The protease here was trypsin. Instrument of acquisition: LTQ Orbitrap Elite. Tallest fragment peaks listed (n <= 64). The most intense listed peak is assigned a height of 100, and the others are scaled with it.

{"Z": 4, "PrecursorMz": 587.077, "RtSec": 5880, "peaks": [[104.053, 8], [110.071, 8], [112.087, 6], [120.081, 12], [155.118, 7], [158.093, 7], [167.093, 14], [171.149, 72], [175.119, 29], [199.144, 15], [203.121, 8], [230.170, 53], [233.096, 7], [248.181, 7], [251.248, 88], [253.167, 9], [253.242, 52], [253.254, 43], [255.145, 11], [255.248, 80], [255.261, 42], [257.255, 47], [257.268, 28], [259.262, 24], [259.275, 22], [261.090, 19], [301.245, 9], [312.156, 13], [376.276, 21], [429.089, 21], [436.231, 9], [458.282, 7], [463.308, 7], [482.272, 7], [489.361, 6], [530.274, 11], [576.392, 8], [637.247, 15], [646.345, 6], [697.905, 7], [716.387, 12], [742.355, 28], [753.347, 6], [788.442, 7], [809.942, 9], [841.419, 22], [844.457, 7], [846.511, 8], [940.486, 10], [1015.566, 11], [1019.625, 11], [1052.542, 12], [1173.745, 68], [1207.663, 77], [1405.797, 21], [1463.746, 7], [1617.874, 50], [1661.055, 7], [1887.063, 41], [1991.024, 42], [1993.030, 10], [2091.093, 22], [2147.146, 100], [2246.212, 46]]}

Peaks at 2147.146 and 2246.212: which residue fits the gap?
Here the gap is 99.066, a match for valine (V) with its residue mass of 99.068.

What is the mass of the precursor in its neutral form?
The m/z less the proton mass (1.00728), all multiplied by 4, is 2344.279 Da.

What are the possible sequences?
VVMELRPDVVPK[+229.1629]TSENFR, probability 99%

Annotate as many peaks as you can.
y1 at 175.119, y3 at 436.231, y6 at 753.347, y8 at 1207.663, y10 at 1405.797, y12 at 1617.874, y14 at 1887.063, y16 at 2147.146, y16³⁺ at 716.387, y17 at 2246.212, b2 at 199.144, b8 at 940.486, y1-NH3 at 158.093, a2 at 171.149, internal PDV at 312.156, internal LRPD at 482.272, internal MELR at 530.274, immonium M at 104.053, immonium R-NH3 at 112.087, immonium F at 120.081, cleaved tag at 230.170

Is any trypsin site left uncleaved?
Yes; the enzyme missed 1, after K12.

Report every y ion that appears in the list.
y1, y3, y6, y8, y10, y12, y14, y16 and y17.